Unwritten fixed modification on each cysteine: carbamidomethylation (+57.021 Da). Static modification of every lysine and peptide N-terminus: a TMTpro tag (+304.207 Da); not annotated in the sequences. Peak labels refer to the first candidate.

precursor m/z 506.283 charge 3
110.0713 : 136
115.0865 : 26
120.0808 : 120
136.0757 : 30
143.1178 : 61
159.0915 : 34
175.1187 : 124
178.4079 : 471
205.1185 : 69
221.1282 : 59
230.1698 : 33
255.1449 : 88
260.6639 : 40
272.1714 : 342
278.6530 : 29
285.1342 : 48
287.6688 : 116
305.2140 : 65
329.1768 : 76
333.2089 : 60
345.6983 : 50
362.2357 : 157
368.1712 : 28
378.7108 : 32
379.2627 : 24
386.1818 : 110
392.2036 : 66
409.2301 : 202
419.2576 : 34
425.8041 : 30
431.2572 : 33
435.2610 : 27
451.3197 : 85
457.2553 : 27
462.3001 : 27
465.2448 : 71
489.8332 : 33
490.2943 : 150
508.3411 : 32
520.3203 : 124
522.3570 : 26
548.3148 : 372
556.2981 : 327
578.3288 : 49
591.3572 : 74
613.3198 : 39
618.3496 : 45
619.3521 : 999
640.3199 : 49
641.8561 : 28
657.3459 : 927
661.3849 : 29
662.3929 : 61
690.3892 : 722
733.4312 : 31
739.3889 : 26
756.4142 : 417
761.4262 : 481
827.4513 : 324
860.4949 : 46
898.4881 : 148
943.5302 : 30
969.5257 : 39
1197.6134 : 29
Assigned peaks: {"y1 +R": 175.1187, "y2 +P": 272.1714, "y3 +H": 409.2301, "y3++": 205.1185, "y4 +F": 556.2981, "y4++": 278.6530, "y5 +T": 657.3459, "y5++": 329.1768, "y6 +V": 756.4142, "y6++": 378.7108, "y7 +A": 827.4513, "y8 +A": 898.4881, "y9 +A": 969.5257, "b1 +G": 362.2357, "b2 +W": 548.3148, "b3 +A": 619.3521, "b4 +A": 690.3892, "b5 +A": 761.4262, "b6 +V": 860.4949, "y2-NH3": 255.1449, "y3-NH3": 392.2036, "y5-NH3": 640.3199, "y6-NH3": 739.3889, "b7-H2O": 943.5302, "a2": 520.3203, "a3": 591.3572, "a4": 662.3929, "a5": 733.4312, "int FH": 285.1342, "int TFH-H2O": 368.1712, "int TFH": 386.1818, "imm H": 110.0713, "imm F": 120.0808, "imm W": 159.0915, "tag ion": 305.2140}
Best hit: GWAAAVTFHPR [99%]
PTMs: only the fixed ones | Chemical formula: C65[13C]7H106N18[15N]2O16 | Explained intensity: 80% | Backbone bonds with an ion: 10 of 10 | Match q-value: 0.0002 | From protein: Phosphoribosylformylglycinamidine synthase (PFAS, O15067) | Position in protein: 1128-1138 | Protein's organism: Homo sapiens | Measured neutral mass: 1515.827 Da | Residues whose order the peaks leave open: none

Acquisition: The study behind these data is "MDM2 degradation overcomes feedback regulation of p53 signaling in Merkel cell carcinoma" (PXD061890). The specimen is from Homo sapiens. Protease: trypsin. The instrument was Orbitrap Fusion Lumos, and the fragmentation method was HCD.